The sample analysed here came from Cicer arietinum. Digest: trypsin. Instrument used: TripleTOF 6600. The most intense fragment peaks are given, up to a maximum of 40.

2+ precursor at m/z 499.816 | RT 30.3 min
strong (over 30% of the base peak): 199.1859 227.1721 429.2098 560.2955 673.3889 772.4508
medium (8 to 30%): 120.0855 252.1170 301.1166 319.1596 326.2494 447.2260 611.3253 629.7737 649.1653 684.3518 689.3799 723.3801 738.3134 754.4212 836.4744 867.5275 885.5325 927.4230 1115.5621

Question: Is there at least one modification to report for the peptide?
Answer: Modifications to report: none.

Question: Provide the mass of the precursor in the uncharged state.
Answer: The value is 997.617 Da, the product of (m/z − 1.00728) and 2.

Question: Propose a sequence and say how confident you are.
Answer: ILVLGLNEK (confidence 99%)

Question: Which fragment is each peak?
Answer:
560.2955,y5
673.3889,y6
772.4508,y7
885.5325,y8
227.1721,b2
326.2494,b3
867.5275,y8-H2O

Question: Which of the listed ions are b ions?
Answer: b2 and b3.

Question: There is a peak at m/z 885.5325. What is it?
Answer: The ion y8 gives the peak at m/z 885.5325; it corresponds to the last 8 residues (LVLGLNEK), charge 1+.

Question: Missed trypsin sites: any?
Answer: No missed sites.